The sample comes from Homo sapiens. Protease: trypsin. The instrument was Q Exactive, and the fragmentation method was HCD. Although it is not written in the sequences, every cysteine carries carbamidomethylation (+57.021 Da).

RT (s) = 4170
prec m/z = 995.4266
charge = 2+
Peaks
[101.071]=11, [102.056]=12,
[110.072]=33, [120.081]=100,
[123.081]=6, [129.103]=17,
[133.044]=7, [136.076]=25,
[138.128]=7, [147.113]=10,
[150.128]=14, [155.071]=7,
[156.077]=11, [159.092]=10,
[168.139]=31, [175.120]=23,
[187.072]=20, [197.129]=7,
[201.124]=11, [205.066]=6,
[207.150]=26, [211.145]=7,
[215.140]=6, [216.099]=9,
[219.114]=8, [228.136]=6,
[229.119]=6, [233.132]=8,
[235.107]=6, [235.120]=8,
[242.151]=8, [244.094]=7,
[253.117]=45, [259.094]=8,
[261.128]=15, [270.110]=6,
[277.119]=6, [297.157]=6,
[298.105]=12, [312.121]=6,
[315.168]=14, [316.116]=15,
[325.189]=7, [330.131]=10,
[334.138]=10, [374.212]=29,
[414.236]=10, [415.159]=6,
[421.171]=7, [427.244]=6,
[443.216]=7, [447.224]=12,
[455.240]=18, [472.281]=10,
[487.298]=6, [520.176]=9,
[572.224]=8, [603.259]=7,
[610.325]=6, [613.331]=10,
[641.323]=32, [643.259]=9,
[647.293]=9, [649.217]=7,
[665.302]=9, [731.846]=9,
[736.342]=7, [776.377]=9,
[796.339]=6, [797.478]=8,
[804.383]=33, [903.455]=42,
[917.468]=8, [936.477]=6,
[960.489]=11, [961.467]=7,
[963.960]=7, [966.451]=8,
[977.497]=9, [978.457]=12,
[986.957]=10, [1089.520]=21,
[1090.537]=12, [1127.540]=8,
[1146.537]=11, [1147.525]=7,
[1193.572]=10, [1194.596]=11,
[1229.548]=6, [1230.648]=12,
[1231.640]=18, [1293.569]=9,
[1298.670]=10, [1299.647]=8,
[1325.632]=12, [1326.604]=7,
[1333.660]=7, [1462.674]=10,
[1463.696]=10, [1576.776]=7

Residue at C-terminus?
S, that is, serine.

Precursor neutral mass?
Subtract 1.00728 from the m/z and multiply the result by 2: 1988.839 Da.

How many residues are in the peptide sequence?
It contains 17 residues.

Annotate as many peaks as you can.
m/z 253.117: y2
m/z 219.114: b2
m/z 455.240: b4
m/z 641.323: b5
m/z 804.383: b6
m/z 903.455: b7
m/z 960.489: b8
m/z 1089.520: b9
m/z 1146.537: b10
m/z 1293.569: b11
m/z 647.293: b11^2
m/z 235.107: y2-H2O
m/z 421.171: y4-H2O
m/z 427.244: a4
m/z 613.331: a5
m/z 244.094: internal-GEG
m/z 298.105: internal-EEG-H2O
m/z 316.116: internal-EEG
m/z 334.138: internal-GEF
m/z 102.056: imm. E
m/z 110.072: imm. H
m/z 120.081: imm. F
m/z 136.076: imm. Y
m/z 159.092: imm. W

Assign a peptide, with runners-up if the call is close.
AFVHWYVGEGM[+15.9949]EEGEFS
Match confidence: 0.99
Runners-up: none close

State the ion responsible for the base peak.
m/z 120.081 = imm. F; the immonium ion of phenylalanine.

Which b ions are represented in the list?
b2, b4, b5, b6, b7, b8, b9, b10 and b11.